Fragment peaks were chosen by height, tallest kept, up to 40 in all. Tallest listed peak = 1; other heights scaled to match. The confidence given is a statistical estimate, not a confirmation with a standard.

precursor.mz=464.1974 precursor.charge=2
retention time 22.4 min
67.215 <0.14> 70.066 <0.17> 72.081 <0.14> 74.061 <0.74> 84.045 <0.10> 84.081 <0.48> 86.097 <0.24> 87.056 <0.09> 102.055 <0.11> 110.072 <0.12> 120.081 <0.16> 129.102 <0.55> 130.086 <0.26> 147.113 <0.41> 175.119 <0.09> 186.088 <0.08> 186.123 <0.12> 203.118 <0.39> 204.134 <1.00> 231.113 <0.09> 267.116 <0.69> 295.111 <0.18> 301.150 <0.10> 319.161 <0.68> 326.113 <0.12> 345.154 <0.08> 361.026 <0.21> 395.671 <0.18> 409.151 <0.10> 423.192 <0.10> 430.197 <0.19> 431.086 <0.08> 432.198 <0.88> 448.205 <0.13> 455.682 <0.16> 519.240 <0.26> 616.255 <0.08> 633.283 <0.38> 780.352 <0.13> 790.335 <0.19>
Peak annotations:
- immonium E-18, 84.045
- immonium K-17, 84.081
- immonium N, 87.056
- immonium E, 102.055
- immonium F, 120.081
- y1-18, 129.102
- y1-17, 130.086
- y1, 147.113
- int(NA), 186.088
- y2-18, 186.123
- y2, 204.134
- b2-64, 231.113
- a2, 267.116
- b2, 295.111
- y3-18, 301.150
- y3, 319.161
- b3-64, 345.154
- b3, 409.151
- y4-18, 430.197
- parent-64^2+, 432.198
- y4, 448.205
- parent-17^2+, 455.682
- y5, 519.240
- y6-17, 616.255
- y6, 633.283
- y7, 780.352
Suggested sequence: M[+15.9949]FNAEN[+0.9840]GK - 0.99
Modifications: oxidation on M1 and deamidation on N6
Formula: C38H58N10O15S
Mass error: -0.1 ppm
Share of listed intensity explained: 72%
Bonds covered: 7 of 7
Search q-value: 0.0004
From protein: Transaldolase (TALDO1, P37837)
Organism: Homo sapiens
Observed mass: 926.380 Da
Order taken from the database: none

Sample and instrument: organism=Homo sapiens. Sample conditions: strain: M9-ENL1; material: cell lysate; extract: neutravidin pull-down with biotinylated micheliolide probe. Enzymatic digestion was performed using trypsin. Fragmentation was carried out by HCD, with Q Exactive Plus as the instrument.